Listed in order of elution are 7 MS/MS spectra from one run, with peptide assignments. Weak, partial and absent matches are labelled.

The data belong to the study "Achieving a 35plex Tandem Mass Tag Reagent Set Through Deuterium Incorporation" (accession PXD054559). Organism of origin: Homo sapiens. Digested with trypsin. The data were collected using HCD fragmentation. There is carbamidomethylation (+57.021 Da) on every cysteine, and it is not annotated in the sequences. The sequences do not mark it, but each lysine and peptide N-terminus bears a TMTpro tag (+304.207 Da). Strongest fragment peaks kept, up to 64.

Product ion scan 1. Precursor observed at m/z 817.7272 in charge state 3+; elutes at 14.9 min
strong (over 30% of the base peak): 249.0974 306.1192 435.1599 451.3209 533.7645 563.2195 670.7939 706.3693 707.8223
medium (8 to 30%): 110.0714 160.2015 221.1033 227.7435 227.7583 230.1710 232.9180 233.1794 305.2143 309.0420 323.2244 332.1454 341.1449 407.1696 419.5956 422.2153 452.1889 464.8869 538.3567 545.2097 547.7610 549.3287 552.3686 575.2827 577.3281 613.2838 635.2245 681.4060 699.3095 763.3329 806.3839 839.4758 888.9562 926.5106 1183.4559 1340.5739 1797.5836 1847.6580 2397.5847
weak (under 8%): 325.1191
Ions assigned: y1 +K 451.3209; y2 +T 552.3686; y3 +E 681.4060; y5 +GT 839.4758; y6 +S 926.5106; b3 +ANS 577.3281; b4 +E 706.3693; b5++ +H 422.2153; b8++ +N[Ammonia-loss]GP 547.7610; b9++ +M 613.2838; b10 +D 1340.5739; b10++ 670.7939; b11++ +G 699.3095; b12++ +Q 763.3329; a3 549.3287; internal TET 332.1454; imm H 110.0714; cleaved tag 305.2143
Peptide: ANSEHN[Ammonia-loss]GPMDGQSGTETK (0.70)
Observed mass: 2450.160 Da

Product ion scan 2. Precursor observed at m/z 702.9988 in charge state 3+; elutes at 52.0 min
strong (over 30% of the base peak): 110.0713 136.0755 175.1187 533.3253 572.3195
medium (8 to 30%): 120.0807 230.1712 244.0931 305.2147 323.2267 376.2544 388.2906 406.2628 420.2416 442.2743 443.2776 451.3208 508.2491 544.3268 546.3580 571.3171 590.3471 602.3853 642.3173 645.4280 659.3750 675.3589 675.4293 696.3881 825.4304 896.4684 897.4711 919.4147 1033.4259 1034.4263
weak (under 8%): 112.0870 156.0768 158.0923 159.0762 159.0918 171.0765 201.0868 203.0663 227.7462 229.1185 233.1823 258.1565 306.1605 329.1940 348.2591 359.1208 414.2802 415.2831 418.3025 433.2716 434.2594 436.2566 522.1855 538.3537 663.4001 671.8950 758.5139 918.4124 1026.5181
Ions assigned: y1 +R 175.1187; b1 +D 420.2416; b2 +L 533.3253; b3 +Y 696.3881; b4 +E 825.4304; b5 +A 896.4684; y1-NH3 158.0923; y2-CH4SO 258.1565; y4-CH4SO 508.2491; y8-CH4SO 918.4124; y9-CH4SO 1033.4259; imm H 110.0713; imm R-NH3 112.0870; imm Y 136.0755; cleaved tag 305.2147; b5 13C 897.4711; y8-CH4SO 13C 919.4147; y9-CH4SO 13C 1034.4263
Peptide: DLYEAIDSEGHSYM[Oxidation]R with an M+1 precursor (0.60)
Observed mass: 2105.975 Da (M+1 peak)

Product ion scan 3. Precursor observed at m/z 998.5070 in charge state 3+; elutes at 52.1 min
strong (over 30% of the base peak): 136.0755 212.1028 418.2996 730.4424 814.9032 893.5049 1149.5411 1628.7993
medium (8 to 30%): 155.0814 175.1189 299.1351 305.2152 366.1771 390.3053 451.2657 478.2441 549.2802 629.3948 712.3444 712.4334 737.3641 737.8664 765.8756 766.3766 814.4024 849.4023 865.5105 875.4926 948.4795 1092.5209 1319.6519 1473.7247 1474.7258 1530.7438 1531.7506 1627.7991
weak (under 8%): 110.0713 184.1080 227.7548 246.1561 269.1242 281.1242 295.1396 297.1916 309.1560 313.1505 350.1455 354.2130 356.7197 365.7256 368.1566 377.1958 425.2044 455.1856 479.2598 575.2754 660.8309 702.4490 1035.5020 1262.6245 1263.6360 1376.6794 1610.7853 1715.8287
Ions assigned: y1 +R 175.1189; y2 +A 246.1561; y3 +M 377.1958; y4 +T 478.2441; y5 +A 549.2802; y6 +Y 712.3444; y7 +H 849.4023; y7++ 425.2044; y8 +V 948.4795; y9 +S 1035.5020; y10 +G 1092.5209; y11 +G 1149.5411; y11++ 575.2754; y12 +L 1262.6245; y13 +G 1319.6519; y14 +G 1376.6794; y15 +P 1473.7247; y15++ 737.3641; y16 +G 1530.7438; y16++ 765.8756; y17 +P 1627.7991; y17++ 814.4024; b1 +L 418.2996; b3 +PN 629.3948; b4 +T 730.4424; b5 +Y 893.5049; y17-NH3 1610.7853; b4-H2O 712.4334; b5-H2O 875.4926; a1 390.3053; a4 702.4490; a5 865.5105; internal PG 155.0814; internal PN-CO 184.1080; internal PN 212.1028; internal GPGG 269.1242; internal PNS-H2O 281.1242; internal PNT-H2O 295.1396; internal PNS 299.1351; internal PGPG 309.1560; internal PNT 313.1505; internal PGPGG 366.1771; internal PGPGGL 479.2598; imm H 110.0713; imm Y 136.0755; cleaved tag 305.2152; y15++ 13C 737.8664; y16++ 13C 766.3766; y17++ 13C 814.9032; y12 13C 1263.6360; y15 13C 1474.7258; y16 13C 1531.7506; y17 13C 1628.7993
Peptide: LPNTYPNSSSPGPGGLGGSVHYATMAR with an M+1 precursor (0.98)
Elemental formula: C124[13C]7H203N35[15N]2O41S
Matched intensity: 93%
Observed mass: 2992.499 Da (M+1 peak)

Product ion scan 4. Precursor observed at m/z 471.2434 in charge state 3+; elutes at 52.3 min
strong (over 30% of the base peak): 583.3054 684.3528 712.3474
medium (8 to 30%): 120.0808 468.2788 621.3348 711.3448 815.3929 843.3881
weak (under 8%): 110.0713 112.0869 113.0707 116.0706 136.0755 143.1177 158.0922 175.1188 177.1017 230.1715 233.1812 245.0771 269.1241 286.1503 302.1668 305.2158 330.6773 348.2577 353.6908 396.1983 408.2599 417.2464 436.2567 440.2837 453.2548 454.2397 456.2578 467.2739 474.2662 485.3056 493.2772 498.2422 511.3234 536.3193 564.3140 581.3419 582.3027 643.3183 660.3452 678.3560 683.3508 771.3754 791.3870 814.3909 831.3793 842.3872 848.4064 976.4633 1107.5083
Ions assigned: none
Peptide: no confident match
Observed mass: 1410.708 Da

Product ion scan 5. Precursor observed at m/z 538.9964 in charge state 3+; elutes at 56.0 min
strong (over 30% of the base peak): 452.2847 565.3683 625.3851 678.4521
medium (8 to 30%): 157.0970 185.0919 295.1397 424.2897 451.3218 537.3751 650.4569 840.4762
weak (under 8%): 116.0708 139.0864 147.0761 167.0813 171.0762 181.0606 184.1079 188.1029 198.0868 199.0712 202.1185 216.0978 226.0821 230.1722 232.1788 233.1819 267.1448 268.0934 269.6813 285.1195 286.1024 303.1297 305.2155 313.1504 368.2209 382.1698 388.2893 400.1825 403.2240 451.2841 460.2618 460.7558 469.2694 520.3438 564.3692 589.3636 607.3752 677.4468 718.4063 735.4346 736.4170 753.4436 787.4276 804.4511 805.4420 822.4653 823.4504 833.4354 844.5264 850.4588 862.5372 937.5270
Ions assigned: y1 +K 451.3218; y2++ +S 269.6813; y3 +S 625.3851; y4 +Q 753.4436; y5 +S 840.4762; y6 +P 937.5270; y6++ 469.2694; b1 +F 452.2847; b2 +L 565.3683; b3 +L 678.4521; b5 +PS 862.5372; y2-H2O 520.3438; y3-H2O 607.3752; y4-H2O 735.4346; y4-NH3 736.4170; y4-H2O++ 368.2209; y5-H2O 822.4653; y5-NH3 823.4504; y6-H2O++ 460.2618; y6-NH3++ 460.7558; b5-H2O 844.5264; a1 424.2897; a2 537.3751; a3 650.4569; internal PS-CO 157.0970; internal PS-H2O 167.0813; internal PS 185.0919; internal SQ-CO 188.1029; internal SQ-H2O 198.0868; internal SQ 216.0978; internal SQS-H2O 285.1195; internal PSQ-H2O 295.1397; internal SQS 303.1297; internal PSQ 313.1504; internal PSQS 400.1825; cleaved tag 305.2155
Peptide: FLLPSQSSK (0.99)
Elemental formula: C62[13C]14H125N13[15N]4O20
Matched intensity: 87%
Observed mass: 1613.967 Da

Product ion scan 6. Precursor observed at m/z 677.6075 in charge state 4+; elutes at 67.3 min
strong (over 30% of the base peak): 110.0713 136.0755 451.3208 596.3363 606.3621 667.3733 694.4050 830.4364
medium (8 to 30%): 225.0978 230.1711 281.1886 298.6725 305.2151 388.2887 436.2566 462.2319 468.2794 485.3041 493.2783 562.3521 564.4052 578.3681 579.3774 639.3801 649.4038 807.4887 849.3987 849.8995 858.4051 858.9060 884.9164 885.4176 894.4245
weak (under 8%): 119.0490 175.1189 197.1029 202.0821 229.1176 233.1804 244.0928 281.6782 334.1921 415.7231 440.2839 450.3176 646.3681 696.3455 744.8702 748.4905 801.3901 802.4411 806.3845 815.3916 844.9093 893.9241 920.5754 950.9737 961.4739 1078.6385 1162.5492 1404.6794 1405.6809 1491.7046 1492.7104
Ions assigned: y1 +K 451.3208; y2 +Q 579.3774; y3 +D 694.4050; y4 +L 807.4887; y5 +I 920.5754; y7 +SA 1078.6385; b1 +Y 468.2794; b2 +Q 596.3363; b3 +A 667.3733; b4 +Y 830.4364; b5 +M 961.4739; b7 +SN 1162.5492; b9 +LE 1404.6794; b10 +S 1491.7046; b12++ +HS 858.4051; b13++ +A 893.9241; y2-NH3 562.3521; y2-NH3++ 281.6782; b12-H2O++ 849.3987; b12-NH3++ 849.8995; b13-H2O++ 884.9164; b13-NH3++ 885.4176; a1 440.2839; a3 639.3801; a4 802.4411; internal SH-CO 197.1029; internal SN 202.0821; internal SH 225.0978; internal LD 229.1176; internal DQ 244.0928; imm H 110.0713; imm Y 136.0755; cleaved tag 305.2151; b12++ 13C 858.9060; b13++ 13C 894.4245; b9 13C 1405.6809; b10 13C 1492.7104
Peptide: YQAYMSNLESHSAILDQK with an M+1 precursor (0.99)
Elemental formula: C107[13C]14H190N26[15N]4O37S
Matched intensity: 71%
Observed mass: 2706.401 Da (M+1 peak)

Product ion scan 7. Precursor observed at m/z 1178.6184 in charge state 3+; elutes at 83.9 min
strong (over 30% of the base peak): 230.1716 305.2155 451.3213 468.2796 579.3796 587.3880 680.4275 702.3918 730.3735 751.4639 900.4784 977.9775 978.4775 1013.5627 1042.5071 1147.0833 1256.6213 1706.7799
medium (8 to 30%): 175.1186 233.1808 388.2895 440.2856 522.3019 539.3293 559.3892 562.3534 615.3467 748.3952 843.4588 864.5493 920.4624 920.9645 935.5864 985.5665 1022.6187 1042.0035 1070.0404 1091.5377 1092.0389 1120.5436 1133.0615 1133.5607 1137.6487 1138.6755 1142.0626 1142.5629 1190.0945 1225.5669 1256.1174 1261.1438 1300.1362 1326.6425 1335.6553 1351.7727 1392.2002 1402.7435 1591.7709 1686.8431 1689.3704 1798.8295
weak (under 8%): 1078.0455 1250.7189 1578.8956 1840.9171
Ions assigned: y1 +K 451.3213; y2 +Q 579.3796; y3 +T 680.4275; y4 +A 751.4639; y5 +L 864.5493; y6 +A 935.5864; y7 +S 1022.6187; y8 +D 1137.6487; y9 +I 1250.7189; y10 +T 1351.7727; y20++ 1261.1438; y23++ +LGL 1402.7435; b1 +Y 468.2796; b2 +F 615.3467; b3 +D 730.3735; b4 +L 843.4588; b5 +G 900.4784; b6 +L 1013.5627; b10++ 748.3952; b13++ +QTD 920.4624; b14++ +D 977.9775; b15++ +Q[Deamidated] 1042.5071; b16++ +V 1092.0389; b17++ +T 1142.5629; b19++ +ID 1256.6213; b20++ +S 1300.1362; b21++ +A 1335.6553; b22++ +L 1392.2002; y2-NH3 562.3534; y18-NH3++ 1147.0833; b17-H2O++ 1133.5607; b18-H2O++ 1190.0945; b21-H2O++ 1326.6425; a1 440.2856; a6 985.5665; cleaved tag 305.2155; b13++ 13C 920.9645; b14++ 13C 978.4775
Peptide: YFDLGLPNRDQTDDQ[Deamidated]VTIDSALATQK (0.55); or YFDLGLPNRDQ[Deamidated]TDDQVTIDSALATQK (0.30); or YFDLGLPN[Deamidated]RDQTDDQVTIDSALATQK (0.10)
The doubt is over which residue is modified.
Observed mass: 3532.833 Da